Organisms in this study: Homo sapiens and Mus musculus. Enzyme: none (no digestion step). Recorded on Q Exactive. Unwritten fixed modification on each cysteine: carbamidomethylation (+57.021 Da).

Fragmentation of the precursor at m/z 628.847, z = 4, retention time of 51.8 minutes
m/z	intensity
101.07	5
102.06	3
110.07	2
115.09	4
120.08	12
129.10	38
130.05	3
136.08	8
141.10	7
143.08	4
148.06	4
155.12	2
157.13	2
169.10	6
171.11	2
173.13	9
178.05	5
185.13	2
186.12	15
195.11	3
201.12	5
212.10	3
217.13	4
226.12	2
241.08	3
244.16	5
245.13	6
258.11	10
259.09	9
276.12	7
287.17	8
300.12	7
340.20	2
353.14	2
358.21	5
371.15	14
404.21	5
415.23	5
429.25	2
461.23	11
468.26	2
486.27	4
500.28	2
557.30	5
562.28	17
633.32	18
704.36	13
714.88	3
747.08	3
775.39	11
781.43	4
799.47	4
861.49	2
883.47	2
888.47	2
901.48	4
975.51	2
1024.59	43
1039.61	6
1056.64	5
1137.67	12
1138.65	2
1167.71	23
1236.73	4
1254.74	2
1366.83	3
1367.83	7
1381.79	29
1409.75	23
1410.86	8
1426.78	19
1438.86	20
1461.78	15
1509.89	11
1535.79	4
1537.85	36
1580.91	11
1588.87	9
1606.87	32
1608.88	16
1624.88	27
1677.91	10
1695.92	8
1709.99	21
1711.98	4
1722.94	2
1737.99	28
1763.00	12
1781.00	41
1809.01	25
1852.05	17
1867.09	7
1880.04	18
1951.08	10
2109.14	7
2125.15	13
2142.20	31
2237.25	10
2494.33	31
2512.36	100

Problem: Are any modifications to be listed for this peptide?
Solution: The answer is no.

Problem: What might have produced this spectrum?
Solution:
- APSDPRLRQFLQKSLAAATGKQE | 0.99

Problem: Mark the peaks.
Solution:
| m/z | ion |
|---|---|
| 101.07 | Imm-Q |
| 102.06 | Imm-E |
| 120.08 | Imm-F |
| 130.05 | y(1)-H2O |
| 141.10 | a(2) |
| 148.06 | y(1) |
| 169.10 | b(2) |
| 258.11 | y(2)-H2O |
| 259.09 | y(2)-NH3 |
| 276.12 | y(2) |
| 287.17 | int(TGK) |
| 300.12 | int(PSD) |
| 353.14 | b(4)-H2O |
| 358.21 | int(ATGK) |
| 371.15 | b(4) |
| 404.21 | y(3) |
| 415.23 | int(TGKQ) |
| 461.23 | y(4) |
| 562.28 | y(5) |
| 633.32 | y(6) |
| 704.36 | y(7) |
| 775.39 | y(8) |
| 888.47 | y(9) |
| 975.51 | y(10) |
| 1409.75 | b(12) |
| 1537.85 | b(13) |
| 1606.87 | b(14)-H2O |
| 1624.88 | b(14) |
| 1737.99 | b(15) |
| 1781.00 | a(16) |
| 1809.01 | b(16) |
| 1852.05 | a(17) |
| 1880.04 | b(17) |
| 1951.08 | b(18) |
| 2109.14 | b(20) |
| 2142.20 | y(19) |
| 2237.25 | b(21) |
| 2512.36 | precursor |